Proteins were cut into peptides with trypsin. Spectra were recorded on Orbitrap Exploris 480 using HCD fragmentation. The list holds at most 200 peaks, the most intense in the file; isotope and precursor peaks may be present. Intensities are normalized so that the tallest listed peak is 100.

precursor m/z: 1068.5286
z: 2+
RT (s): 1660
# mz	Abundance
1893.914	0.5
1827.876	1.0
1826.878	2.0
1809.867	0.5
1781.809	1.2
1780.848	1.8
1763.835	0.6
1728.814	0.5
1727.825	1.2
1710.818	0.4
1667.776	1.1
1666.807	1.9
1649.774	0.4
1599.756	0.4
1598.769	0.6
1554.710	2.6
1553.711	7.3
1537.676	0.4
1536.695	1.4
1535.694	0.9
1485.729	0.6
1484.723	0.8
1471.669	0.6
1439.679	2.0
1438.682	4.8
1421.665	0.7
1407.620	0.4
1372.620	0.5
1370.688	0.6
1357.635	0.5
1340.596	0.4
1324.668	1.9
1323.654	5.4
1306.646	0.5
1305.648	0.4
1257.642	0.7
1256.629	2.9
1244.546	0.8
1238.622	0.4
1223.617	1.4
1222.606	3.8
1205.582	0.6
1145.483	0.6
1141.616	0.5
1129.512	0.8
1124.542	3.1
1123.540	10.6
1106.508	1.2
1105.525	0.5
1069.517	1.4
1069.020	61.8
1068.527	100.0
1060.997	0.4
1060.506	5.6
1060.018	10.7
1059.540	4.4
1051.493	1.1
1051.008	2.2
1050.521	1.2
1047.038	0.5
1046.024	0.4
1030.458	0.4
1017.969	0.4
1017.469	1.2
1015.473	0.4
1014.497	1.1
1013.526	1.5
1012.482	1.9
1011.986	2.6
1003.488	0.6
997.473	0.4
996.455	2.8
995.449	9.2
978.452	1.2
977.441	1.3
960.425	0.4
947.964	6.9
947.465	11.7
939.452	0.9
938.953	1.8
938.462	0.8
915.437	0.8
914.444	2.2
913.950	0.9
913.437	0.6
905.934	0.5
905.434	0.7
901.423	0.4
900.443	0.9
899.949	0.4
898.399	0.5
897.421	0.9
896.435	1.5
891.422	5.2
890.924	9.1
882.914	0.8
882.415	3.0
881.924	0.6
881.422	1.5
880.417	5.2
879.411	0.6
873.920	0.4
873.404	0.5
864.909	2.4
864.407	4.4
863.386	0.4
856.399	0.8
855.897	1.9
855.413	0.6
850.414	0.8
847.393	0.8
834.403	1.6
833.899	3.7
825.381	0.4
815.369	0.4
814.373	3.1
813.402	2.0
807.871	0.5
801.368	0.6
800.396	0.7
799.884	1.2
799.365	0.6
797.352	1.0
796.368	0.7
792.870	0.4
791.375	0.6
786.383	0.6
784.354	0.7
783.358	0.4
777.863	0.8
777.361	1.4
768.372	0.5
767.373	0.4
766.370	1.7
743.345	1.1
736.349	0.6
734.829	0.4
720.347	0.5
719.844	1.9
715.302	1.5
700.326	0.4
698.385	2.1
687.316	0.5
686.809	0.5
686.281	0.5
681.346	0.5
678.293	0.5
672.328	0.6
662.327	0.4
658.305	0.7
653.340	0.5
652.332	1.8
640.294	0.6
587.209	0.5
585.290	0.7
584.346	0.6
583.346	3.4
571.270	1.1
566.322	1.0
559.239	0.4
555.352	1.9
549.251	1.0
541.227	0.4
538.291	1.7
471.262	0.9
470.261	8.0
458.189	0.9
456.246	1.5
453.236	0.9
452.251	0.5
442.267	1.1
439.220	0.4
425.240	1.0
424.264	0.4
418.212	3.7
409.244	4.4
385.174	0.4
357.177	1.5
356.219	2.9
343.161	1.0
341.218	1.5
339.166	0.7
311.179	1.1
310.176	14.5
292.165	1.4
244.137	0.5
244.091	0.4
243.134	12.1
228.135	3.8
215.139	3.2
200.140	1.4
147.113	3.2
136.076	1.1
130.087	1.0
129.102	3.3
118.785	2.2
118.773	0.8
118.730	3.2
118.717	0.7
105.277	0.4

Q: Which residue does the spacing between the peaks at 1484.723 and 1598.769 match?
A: Difference 114.046, in line with asparagine (N) (residue mass 114.043).

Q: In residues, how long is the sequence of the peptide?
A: A total of 18 residues.

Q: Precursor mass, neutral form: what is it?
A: 2135.043 Da, which is the difference m/z − 1.00728 multiplied by 2.

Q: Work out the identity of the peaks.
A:
129.10: y(1)-H2O
130.09: y(1)-NH3
136.08: imm(Y)
147.11: y(1)
200.14: internal IN-CO
215.14: a(2)
228.14: internal IN
243.13: b(2)
244.09: internal NE
244.14: b(2) 13C
292.17: y(2)-H2O
310.18: y(2)
311.18: y(2) 13C
339.17: internal EIN-H2O
341.22: internal INL
343.16: internal NLD
356.22: b(3)
357.18: internal EIN
409.24: y(3)
442.27: a(4)
452.25: b(4)-H2O
453.24: b(4)-NH3
456.25: internal INLD
458.19: internal NLDD
470.26: b(4)
471.26: b(4) 13C
538.29: y(4)
555.35: a(5)
566.32: b(5)-NH3
583.35: b(5)
584.35: b(5) 13C
652.33: y(5)
653.34: y(5) 13C
662.33: y(11)(2+)
681.35: b(6)-NH3
719.84: y(12)(2+)
720.35: y(12)(2+) 13C
766.37: y(6)
767.37: y(6) 13C
777.36: y(13)(2+)
777.86: y(13)(2+) 13C
791.38: b(14)-NH3(2+)
796.37: b(7)-NH3
799.88: b(14)(2+)
813.40: b(7)
825.38: y(14)-NH3(2+)
833.90: y(14)(2+)
834.40: y(14)(2+) 13C
855.41: b(15)-H2O(2+)
855.90: b(15)-NH3(2+)
856.40: b(15)-NH3(2+) 13C
863.39: y(7)-NH3
864.41: b(15)(2+)
864.91: b(15)(2+) 13C
880.42: y(7)
881.42: y(7) 13C
882.42: y(15)-NH3(2+)
882.91: y(15)-NH3(2+) 13C
890.92: y(15)(2+)
891.42: y(15)(2+) 13C
896.44: b(8)-H2O
897.42: b(8)-NH3
905.43: b(16)-NH3(2+)
905.93: b(16)-NH3(2+) 13C
913.95: b(16)(2+)
914.44: b(8)
938.46: y(16)-H2O(2+)
938.95: y(16)-NH3(2+)
939.45: y(16)-NH3(2+) 13C
947.47: y(16)(2+)
947.96: y(16)(2+) 13C
977.44: y(8)-H2O
978.45: y(8)-H2O 13C
995.45: y(8)
996.46: y(8) 13C
1011.99: y(17)(2+)
1012.48: y(17)(2+) 13C
1013.53: b(9)
1060.02: prec-NH3(2+)
1068.53: prec(2+)
1069.02: prec(2+) 13C
1069.52: prec(2+) 13C2
1105.53: y(9)-H2O
1106.51: y(9)-NH3
1123.54: y(9)
1124.54: y(9) 13C
1141.62: b(10)
1205.58: y(10)-NH3
1222.61: y(10)
1223.62: y(10) 13C
1238.62: b(11)-H2O
1256.63: b(11)
1257.64: b(11) 13C
1305.65: y(11)-H2O
1306.65: y(11)-H2O 13C
1323.65: y(11)
1324.67: y(11) 13C
1370.69: b(12)
1421.67: y(12)-NH3
1438.68: y(12)
1439.68: y(12) 13C
1484.72: b(13)
1485.73: b(13) 13C
1535.69: y(13)-H2O
1536.70: y(13)-NH3
1553.71: y(13)
1554.71: y(13) 13C
1598.77: b(14)
1649.77: y(14)-NH3
1666.81: y(14)
1727.83: b(15)
1728.81: b(15) 13C
1780.85: y(15)
1809.87: b(16)-NH3
1826.88: b(16)
1827.88: b(16) 13C
1893.91: y(16)

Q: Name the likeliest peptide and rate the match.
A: LEINLDDTVKDNNNEVYK
Estimated confidence: very high, 99%
Close rivals: n/a

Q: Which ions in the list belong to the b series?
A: b2, b3, b4, b5, b7, b8, b9, b10, b11, b12, b13, b14, b15 and b16.

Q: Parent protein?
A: Inosine/uridine-preferring nucleoside hydrolase (Celly_1373, F0RHT6, Cellulophaga lytica), residues 307 to 324.

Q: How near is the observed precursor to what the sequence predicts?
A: Calc. m/z 1068.5264, error +2.1 ppm.